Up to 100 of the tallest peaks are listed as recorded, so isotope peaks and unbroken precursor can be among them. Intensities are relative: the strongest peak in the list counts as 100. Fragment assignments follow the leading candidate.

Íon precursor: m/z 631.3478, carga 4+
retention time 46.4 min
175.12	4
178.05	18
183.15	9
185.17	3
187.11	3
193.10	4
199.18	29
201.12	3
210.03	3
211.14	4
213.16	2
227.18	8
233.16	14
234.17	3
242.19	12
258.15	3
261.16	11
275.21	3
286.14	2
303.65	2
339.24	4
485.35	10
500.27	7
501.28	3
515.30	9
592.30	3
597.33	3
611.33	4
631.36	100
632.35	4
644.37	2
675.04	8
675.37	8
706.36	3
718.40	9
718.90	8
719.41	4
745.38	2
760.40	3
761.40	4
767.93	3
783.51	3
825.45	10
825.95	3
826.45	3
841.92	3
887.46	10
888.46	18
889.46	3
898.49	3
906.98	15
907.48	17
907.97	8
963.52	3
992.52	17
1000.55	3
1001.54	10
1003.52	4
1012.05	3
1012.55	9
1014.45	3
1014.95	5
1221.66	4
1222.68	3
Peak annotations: 275.21 -> y2, 485.35 -> y4, 783.51 -> y7, 1221.66 -> y11, 611.33 -> y11++, 718.40 -> y13++, 767.93 -> y14++, 825.45 -> y15++, 906.98 -> y16++, 963.52 -> y17++, 1012.05 -> y18++, 675.04 -> y18+++, 227.18 -> b2, 500.27 -> b5, 597.33 -> b6, 199.18 -> a2, 286.14 -> internal-IGD, 339.24 -> internal-PLK, 501.28 -> b5 iso1, 675.37 -> y18+++ iso1, 718.90 -> y13++ iso1, 719.41 -> y13++ iso2, 825.95 -> y15++ iso1, 826.45 -> y15++ iso2, 907.48 -> y16++ iso1
Best candidate: LIGDTPIYDVTIGHEDGQLPLKK
Estimated probability: 90%
Alternative assignments: nothing close
PTMs: none
Molecular formula: C114H184N28O36
Mass error: +7.6 ppm
Matched intensity: 35%
Bonds covered: 11 of 22
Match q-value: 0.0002
Protein: Integral membrane protein (RAM_06250, A0A9R0NSF2)
Species: Amycolatopsis mediterranei
Neutral mass: 2521.362 Da

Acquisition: The sample was taken from Amycolatopsis mediterranei S699. Enzyme used for proteolysis: trypsin. Instrument = Q Exactive.